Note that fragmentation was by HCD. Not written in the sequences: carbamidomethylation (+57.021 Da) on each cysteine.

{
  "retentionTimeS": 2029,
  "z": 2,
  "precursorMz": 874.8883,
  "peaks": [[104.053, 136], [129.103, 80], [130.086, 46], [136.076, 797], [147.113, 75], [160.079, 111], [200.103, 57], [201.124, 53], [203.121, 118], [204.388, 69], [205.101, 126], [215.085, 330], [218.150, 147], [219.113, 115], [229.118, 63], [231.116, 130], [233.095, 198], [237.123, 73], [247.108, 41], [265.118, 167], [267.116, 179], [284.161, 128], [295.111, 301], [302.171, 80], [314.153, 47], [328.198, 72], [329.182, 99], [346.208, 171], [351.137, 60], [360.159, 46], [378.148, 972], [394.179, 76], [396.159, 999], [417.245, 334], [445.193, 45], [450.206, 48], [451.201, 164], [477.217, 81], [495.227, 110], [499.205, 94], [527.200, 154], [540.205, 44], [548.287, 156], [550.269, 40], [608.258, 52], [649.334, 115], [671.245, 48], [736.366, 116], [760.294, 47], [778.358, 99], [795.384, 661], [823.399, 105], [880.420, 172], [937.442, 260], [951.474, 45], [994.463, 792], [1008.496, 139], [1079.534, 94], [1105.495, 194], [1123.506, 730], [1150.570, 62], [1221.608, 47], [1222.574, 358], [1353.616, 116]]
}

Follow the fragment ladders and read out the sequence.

With a charge of 2+, the precursor at m/z 874.8883 amounts to 1747.762 Da as a neutral molecule.

Beginning at water plus a proton (19.018), read the y ions from the C-terminus:
y1 147.113: +128.095 = K
y2 218.150: +71.037 = A
y3 346.208: +128.058 = Q
y4 417.245: +71.037 = A
y5 548.287: +131.042 = M
y6 649.334: +101.047 = T
y7 736.366: +87.032 = S
y8 823.399: +87.033 = S
y9 880.420: +57.021 = G
y10 937.442: +57.022 = G
y11 994.463: +57.021 = G
y12 1123.506: +129.043 = E
y13 1222.574: +99.068 = V
y14 1353.616: +131.042 = M
Going from the last y ion to the whole peptide (MH+): 395.15 = an open gap

With a proton (1.007) as the starting point, the b ladder from the N-terminus reads:
b2 233.095: +232.088 = maybe M + T; order not shown
b3 396.159: +163.064 = Y
b4 527.200: +131.041 = M

From these steps alone: [gap 232.088]YMVEGGGSSTMAQAK.

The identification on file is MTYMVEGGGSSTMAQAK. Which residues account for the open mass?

MT accounts for the 232.088 gap (calc. 232.088).
Total: 1747.758 Da calculated, 1747.762 Da from the precursor.

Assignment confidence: very strong
Fragment matches:
147.11,y1
218.15,y2
346.21,y3
417.25,y4
548.29,y5
649.33,y6
736.37,y7
823.40,y8
880.42,y9
937.44,y10
994.46,y11
1123.51,y12
1222.57,y13
1353.62,y14
233.10,b2
396.16,b3
527.20,b4
129.10,y1-H2O
130.09,y1-NH3
201.12,y2-NH3
328.20,y3-H2O
329.18,y3-NH3
1105.50,y12-H2O
215.09,b2-H2O
378.15,b3-H2O
608.26,b5-H2O
205.10,a2
499.21,a4
200.10,int(AQ)
203.12,int(MV-CO)
229.12,int(VE)
231.12,int(MV)
237.12,int(TY-CO)
247.11,int(TY-H2O)
265.12,int(TY)
267.12,int(YM-CO)
295.11,int(YM)
360.16,int(MVE)
394.18,int(YMV)
495.23,int(TYMV)
104.05,Imm-M
136.08,Imm-Y